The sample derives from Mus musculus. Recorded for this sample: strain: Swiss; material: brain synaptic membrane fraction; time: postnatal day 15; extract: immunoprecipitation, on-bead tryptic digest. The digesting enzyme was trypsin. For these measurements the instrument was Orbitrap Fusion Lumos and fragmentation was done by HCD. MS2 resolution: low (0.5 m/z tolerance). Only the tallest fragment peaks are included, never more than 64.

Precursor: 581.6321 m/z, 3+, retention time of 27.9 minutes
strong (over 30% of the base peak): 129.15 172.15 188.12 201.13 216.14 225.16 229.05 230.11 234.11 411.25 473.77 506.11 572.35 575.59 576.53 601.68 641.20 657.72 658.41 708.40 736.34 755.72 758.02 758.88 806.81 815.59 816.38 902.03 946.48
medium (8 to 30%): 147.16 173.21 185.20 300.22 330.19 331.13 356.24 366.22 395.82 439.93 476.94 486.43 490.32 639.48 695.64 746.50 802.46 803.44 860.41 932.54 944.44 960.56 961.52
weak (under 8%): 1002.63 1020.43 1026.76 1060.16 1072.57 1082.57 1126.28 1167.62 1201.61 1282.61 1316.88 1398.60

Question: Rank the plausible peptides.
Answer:
  LDTVLEKSEEHIDSK [confident]

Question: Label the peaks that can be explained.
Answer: 147.16 is y1, 234.11 is y2, 300.22 is y5++, 944.44 is y8, 1072.57 is y9, 1201.61 is y10, 601.68 is y10++, 657.72 is y11++, 758.02 is y13++, 815.59 is y14++, 229.05 is b2, 330.19 is b3, 641.20 is b11++, 755.72 is b13++, 129.15 is y1-H2O, 411.25 is b4-H2O, 746.50 is b13-H2O++, 201.13 is a2, 575.59 is p-H2O+++

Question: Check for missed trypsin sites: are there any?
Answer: Yes; the enzyme missed 1, after K7.

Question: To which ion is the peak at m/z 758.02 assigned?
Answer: The peak at m/z 758.02 is y13++: the last 13 residues (TVLEKSEEHIDSK), charge 2+.

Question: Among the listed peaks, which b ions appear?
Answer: b2, b3, b11 and b13.